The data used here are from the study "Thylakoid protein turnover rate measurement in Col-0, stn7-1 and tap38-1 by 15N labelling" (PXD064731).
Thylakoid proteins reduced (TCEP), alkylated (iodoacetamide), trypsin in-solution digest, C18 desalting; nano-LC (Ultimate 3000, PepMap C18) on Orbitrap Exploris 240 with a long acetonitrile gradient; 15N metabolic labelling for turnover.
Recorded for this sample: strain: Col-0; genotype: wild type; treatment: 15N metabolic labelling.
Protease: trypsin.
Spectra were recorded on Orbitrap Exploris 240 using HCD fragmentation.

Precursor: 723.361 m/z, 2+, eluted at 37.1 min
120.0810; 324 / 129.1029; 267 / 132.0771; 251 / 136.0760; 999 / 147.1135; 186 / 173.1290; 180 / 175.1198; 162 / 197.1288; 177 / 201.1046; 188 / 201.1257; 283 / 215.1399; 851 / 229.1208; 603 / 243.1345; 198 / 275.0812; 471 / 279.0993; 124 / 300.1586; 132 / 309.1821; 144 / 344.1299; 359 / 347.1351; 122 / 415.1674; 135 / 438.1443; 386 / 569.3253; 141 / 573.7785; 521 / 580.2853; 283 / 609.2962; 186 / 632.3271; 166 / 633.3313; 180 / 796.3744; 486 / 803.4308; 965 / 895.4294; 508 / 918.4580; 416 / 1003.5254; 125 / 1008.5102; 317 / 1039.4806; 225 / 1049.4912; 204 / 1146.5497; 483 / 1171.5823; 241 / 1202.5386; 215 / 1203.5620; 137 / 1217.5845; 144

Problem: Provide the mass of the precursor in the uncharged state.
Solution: 1444.707 Da, obtained as 2 × (m/z − 1.00728).

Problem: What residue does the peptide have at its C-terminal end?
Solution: R, that is, arginine.

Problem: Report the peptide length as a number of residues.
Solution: Residues: 13.

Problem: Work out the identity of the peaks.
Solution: 175.1198 -> y1+ | 201.1257 -> a2+ | 229.1208 -> b2+ | 300.1586 -> b3+ | 344.1299 -> int. PMD | 415.1674 -> int. APMD | 573.7785 -> y10++ | 609.2962 -> y11++ | 803.4308 -> y7+ | 918.4580 -> y8+ | 1049.4912 -> y9+ | 1146.5497 -> y10+ | 1217.5845 -> y11+

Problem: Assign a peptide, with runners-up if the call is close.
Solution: {"VEAPMDPTTELSR": "90%"}
Further peaks fit a co-eluting peptide: NC[Carbamidomethyl]YIVTDGFSGGR [z=2] - 275.0812 -> b2+ | 438.1443 -> b3+ | 580.2853 -> y6+ | 895.4294 -> y9+ | 1008.5102 -> y10+ | 1171.5823 -> y11+